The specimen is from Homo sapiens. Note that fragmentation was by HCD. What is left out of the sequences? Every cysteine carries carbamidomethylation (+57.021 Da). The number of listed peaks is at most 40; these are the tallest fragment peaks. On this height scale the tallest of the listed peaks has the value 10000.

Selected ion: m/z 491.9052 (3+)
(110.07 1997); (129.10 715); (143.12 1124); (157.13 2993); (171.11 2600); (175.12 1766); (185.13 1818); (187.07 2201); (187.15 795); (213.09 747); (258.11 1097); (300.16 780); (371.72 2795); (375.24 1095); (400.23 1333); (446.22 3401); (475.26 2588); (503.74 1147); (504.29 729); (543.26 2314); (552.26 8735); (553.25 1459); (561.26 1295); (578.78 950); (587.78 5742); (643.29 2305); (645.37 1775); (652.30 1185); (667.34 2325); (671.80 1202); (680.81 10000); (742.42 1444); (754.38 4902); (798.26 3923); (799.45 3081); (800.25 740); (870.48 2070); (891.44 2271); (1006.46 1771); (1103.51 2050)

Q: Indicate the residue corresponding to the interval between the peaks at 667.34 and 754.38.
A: Difference 87.04, in line with serine (S) (residue mass 87.03).

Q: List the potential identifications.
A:
1) LGEAPDHSYESLR: 99%

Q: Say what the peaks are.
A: y(12)++ = 680.81; y(9)++ = 552.26; y(10)++ = 587.78; y(6) = 754.38; y(7)++ = 446.22; b(2) = 171.11; y(5) = 667.34; y(9)-H2O++ = 543.26; y(11)-H2O++ = 643.29; y(7) = 891.44; internal GE = 187.07; y(9) = 1103.51; imm. H = 110.07; y(8) = 1006.46; y(1) = 175.12; y(12)-H2O++ = 671.80; y(11)++ = 652.30; y(8)++ = 503.74; a(2) = 143.12; internal GEA = 258.11; y(3) = 375.24; y(10)-H2O++ = 578.78; b(3) = 300.16; internal PD = 213.09

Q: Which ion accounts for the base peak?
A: The peak at m/z 680.81 belongs to y(12)++, i.e. the last 12 residues (GEAPDHSYESLR), charge 2+.

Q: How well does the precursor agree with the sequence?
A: The expected m/z is 491.9038, making the error +2.8 ppm.

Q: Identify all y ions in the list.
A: y1, y3, y5, y6, y7, y8, y9, y10, y11 and y12.

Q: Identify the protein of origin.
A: Delta(3,5)-Delta(2,4)-dienoyl-CoA isomerase, mitochondrial (ECH1, Q13011), residues 47 to 59.